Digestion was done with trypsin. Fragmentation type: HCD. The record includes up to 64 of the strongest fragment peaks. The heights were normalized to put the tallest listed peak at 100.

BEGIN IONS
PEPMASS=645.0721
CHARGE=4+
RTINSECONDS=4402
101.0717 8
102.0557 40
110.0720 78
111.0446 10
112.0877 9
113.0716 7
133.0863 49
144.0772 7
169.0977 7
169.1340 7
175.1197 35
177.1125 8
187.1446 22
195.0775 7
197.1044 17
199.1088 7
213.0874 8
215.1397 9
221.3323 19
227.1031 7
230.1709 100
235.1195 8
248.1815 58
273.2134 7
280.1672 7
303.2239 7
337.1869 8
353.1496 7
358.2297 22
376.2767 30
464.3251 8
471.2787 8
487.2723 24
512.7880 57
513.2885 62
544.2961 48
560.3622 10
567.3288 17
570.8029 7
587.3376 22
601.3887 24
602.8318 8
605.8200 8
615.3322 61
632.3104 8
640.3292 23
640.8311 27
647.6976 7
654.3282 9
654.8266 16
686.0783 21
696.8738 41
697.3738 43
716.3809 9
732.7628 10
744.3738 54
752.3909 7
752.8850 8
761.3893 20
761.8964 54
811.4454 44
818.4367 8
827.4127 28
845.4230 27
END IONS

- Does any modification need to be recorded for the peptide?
  Yes, it is modified: a TMT 6/10/11-plex tag on the N-terminus and phosphorylation on S10.

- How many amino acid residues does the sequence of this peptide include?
  21 amino acid residues.

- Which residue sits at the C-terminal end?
  Arginine, R.

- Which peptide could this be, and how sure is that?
  (+229.16)-QEGAETLELS(+79.97)ADGRPVTTHTR
Posterior probability: 99%

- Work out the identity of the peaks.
  230.1709 (cleaved tag), 110.0720 (H immonium), 513.2885 (y9(2+) 13C), 615.3322 (b4), 512.7880 (y9(2+)), 744.3738 (b5), 544.2961 (b3), 811.4454 (y7), 697.3738 (y13-H3PO4(2+) 13C), 696.8738 (y13-H3PO4(2+)), 102.0557 (E immonium), 175.1197 (y1), 827.4127 (b6-H2O), 845.4230 (b6), 640.8311 (y12-H3PO4(2+) 13C), 487.2723 (b2), 640.3292 (y12-H3PO4(2+)), 187.1446 (internal TL-CO), 587.3376 (a4), 358.2297 (b1), 761.3893 (y14-H3PO4(2+)), 112.0877 (R-NH3 immonium), 716.3809 (a5), 215.1397 (internal TL), 101.0717 (Q immonium), 605.8200 (y11(2+))

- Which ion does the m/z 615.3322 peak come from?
  m/z 615.3322: b4, the first 4 residues (QEGA), charge 1+.

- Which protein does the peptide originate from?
  Vesicular glutamate transporter 1 (Slc17a7, Q3TXX4), residues 27 to 47.

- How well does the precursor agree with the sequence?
  Calculated m/z 645.0681 implies an error of +6.1 ppm.

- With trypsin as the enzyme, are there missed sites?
  None were missed.